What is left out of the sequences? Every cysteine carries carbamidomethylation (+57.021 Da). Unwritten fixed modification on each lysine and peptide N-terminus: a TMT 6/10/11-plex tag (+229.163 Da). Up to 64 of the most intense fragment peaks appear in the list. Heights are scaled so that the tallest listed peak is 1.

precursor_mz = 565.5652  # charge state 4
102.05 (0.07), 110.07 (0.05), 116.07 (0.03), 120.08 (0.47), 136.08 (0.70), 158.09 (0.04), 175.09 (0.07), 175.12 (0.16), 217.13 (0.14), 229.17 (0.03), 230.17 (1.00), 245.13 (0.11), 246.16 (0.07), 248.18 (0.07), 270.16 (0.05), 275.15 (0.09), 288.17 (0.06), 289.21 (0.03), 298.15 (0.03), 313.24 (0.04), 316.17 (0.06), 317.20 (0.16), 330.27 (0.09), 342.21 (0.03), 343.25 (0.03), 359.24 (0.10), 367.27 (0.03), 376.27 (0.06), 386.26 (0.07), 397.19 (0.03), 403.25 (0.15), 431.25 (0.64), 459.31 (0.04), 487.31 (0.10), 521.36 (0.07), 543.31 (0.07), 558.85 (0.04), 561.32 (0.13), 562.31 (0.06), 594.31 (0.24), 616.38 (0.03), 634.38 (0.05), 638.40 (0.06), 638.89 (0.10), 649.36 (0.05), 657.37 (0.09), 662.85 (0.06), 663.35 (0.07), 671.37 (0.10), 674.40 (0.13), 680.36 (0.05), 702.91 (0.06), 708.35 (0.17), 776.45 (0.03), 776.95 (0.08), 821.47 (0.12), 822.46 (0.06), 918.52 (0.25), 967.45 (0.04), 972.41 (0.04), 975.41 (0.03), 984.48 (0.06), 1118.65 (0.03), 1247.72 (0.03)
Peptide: SNYNFEKPFLWLSR
Confidence: 99%
Mods: only the fixed ones
Molecular formula: C102[13C]8H161N23[15N]2O26
Matched intensity: 73%
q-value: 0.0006
From protein: GTP-binding nuclear protein Ran (1700009N14Rik, Q14AA6)
Neutral mass: 2258.232 Da
Fragment matches:
- Imm-E, 102.05
- Imm-F, 120.08
- Imm-Y, 136.08
- y1-NH3, 158.09
- y1, 175.12
- cleaved tag, 230.17
- y2-NH3, 245.13
- a1, 289.21
- b1, 317.20
- a2, 403.25
- b2, 431.25
- int. EK-CO, 459.31
- int. EK, 487.31
- y4-H2O, 543.31
- y4, 561.32
- b3, 594.31
- int. FEK, 634.38
- y8²⁺, 638.40
- y5-NH3, 657.37
- b7-NH3²⁺, 662.85
- b7²⁺, 671.37
- y5, 674.40
- a4, 680.36
- y9²⁺, 702.91
- b4, 708.35
- y10²⁺, 776.45
- y6, 821.47
- y7, 918.52
- b6-NH3, 967.45

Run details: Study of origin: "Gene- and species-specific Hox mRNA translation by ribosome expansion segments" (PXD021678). The sample was taken from Mus musculus. The study asks how a stem-loop in the 5' UTR of mouse Hoxa9 mRNA recruits ribosomes through rRNA expansion segment ES9S. RNA-protein complexes were pulled down with 4xS1m-aptamer fusion RNAs (Hoxa9 elements P3 and P4 in C3H/10T1/2 cell lysate; Hoxa9 IRES180 and an unrelated viral IRES in E11.5 embryo lysate) against an aptamer-only control, and quantified by TMT 6plex. Peptides were produced with trypsin as the protease. For these measurements the instrument was LTQ Orbitrap Elite and fragmentation was done by HCD.